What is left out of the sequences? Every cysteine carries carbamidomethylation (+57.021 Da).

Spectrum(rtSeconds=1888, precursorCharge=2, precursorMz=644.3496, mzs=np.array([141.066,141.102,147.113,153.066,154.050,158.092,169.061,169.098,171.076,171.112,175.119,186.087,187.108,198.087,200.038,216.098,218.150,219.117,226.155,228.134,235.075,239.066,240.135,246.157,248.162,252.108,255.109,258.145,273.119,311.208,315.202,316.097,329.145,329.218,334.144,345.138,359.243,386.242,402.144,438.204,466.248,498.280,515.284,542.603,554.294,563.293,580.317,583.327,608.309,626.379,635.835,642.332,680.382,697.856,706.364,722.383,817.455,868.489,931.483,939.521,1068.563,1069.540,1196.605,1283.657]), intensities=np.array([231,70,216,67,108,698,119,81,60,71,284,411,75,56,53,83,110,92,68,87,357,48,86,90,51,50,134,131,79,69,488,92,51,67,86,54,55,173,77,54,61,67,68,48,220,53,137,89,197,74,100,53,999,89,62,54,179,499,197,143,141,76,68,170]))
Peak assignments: y1 = 175.119; y2 = 246.157; y3 = 359.243; y5 = 583.327; y6 = 680.382; y7 = 817.455; y8 = 931.483; y8^2 = 466.248; b2 = 171.112; b3 = 258.145; b6 = 608.309; y1-NH3 = 158.092; b3-H2O = 240.135; a6 = 580.317; precursor-NH3^2 = 635.835
Shortlist:
* LGSVNHPSHLAR	confident, 99%
Precursor error: +0.2 ppm
Intensity explained: 37%
From protein: Alpha-methylacyl-CoA racemase (Amacr, P70473)
Taxon: Rattus norvegicus
Residues whose order the peaks leave open: L1-G2, S8-H9
Further peaks fit a co-eluting peptide: NASM[+15.9949]VQSQEAPKQEAPAK (3+), giving y1 = 147.113; b2 = 186.087; y2 = 218.150; b3 = 273.119; y3 = 315.202; y4 = 386.242; y5 = 515.284; y8 = 868.489; y9 = 939.521; y10 = 1068.563; y12 = 1283.657

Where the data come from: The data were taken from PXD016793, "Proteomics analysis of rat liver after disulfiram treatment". Organism: Rattus norvegicus. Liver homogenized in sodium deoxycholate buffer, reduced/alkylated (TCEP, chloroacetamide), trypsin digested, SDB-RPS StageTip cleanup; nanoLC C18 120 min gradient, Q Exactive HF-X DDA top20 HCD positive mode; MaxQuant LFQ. Experimental condition: strain: Sprague-Dawley; material: liver; treatment: disulfiram; dose: 100 mg/kg body weight; medium: standard diet; time: 12 weeks. The protease used was trypsin. Fragmented using HCD.